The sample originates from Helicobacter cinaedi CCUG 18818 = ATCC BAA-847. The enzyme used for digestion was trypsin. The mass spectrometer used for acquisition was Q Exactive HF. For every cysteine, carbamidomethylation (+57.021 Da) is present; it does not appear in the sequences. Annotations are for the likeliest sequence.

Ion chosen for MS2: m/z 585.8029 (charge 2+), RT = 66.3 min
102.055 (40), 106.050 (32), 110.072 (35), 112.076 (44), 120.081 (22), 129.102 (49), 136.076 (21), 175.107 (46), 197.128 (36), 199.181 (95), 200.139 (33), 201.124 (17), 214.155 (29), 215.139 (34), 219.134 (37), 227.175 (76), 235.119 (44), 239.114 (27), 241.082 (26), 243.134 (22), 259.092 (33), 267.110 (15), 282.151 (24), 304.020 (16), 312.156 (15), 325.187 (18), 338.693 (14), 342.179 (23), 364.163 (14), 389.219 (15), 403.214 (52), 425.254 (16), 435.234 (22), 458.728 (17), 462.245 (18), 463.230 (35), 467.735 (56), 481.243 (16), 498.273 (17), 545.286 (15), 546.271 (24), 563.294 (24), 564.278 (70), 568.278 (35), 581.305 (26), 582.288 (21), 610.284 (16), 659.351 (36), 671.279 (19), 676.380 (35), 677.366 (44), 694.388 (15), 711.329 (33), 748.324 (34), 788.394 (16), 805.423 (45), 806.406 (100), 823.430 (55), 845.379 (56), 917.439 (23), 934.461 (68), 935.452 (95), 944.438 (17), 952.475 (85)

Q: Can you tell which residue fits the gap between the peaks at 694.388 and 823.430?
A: Gap of 129.042 observed, consistent with residue mass 129.043 for glutamate (E).

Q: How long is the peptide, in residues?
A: Length: 10 residues.

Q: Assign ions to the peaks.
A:
106.050 y1 +S
219.134 y2 +L
581.305 b5
694.388 b6 +L
823.430 b7 +E
952.475 b8 +E
201.124 y2-H2O
325.187 b3-H2O
462.245 b4-H2O
463.230 b4-NH3
563.294 b5-H2O
564.278 b5-NH3
282.151 b5-H2O 2+
676.380 b6-H2O
677.366 b6-NH3
338.693 b6-H2O 2+
805.423 b7-H2O
806.406 b7-NH3
403.214 b7-H2O 2+
934.461 b8-H2O
935.452 b8-NH3
467.735 b8-H2O 2+
214.155 a2
197.128 int IT-H2O
215.139 int IT
239.114 int TH
241.082 int EE-H2O
243.134 int LE
259.092 int EE
481.243 int HTLE
102.055 imm. E
110.072 imm. H

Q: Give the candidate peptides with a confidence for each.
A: QITHTLEELS
Est. probability: 99%